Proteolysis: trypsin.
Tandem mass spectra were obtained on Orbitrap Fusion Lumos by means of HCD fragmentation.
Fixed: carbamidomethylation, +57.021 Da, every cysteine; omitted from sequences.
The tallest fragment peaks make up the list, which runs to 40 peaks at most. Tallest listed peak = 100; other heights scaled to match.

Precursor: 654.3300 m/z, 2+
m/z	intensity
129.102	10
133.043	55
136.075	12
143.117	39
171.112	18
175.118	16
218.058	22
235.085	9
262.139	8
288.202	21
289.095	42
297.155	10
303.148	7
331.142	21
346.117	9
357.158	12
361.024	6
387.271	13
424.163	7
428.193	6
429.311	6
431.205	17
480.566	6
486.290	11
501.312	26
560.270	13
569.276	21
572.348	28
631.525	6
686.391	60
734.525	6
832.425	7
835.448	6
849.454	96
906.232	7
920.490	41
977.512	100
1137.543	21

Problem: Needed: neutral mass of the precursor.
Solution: Neutral mass: 1306.645 Da; formula: (m/z − 1.00728) × 2.

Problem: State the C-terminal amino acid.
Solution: R = arginine.

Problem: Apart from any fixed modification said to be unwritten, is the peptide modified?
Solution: No.

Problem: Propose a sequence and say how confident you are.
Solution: GLCGAYNANVLR [0.99]

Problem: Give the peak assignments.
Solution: 175.118 is y1; 288.202 is y2; 387.271 is y3; 501.312 is y4; 572.348 is y5; 686.391 is y6; 849.454 is y7; 920.490 is y8; 977.512 is y9; 1137.543 is y10; 569.276 is y10^2+; 171.112 is b2; 331.142 is b3; 832.425 is y7-NH3; 143.117 is a2; 303.148 is a3; 218.058 is CG internal; 289.095 is CGA internal; 133.043 is C(cam) immonium; 136.075 is Y immonium

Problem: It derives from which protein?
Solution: ATP synthase gamma chain (atpG, A0R201), residues 87 to 98.

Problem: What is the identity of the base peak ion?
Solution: The m/z 977.512 peak is y9, meaning the last 9 residues (GAYNANVLR), charge 1+.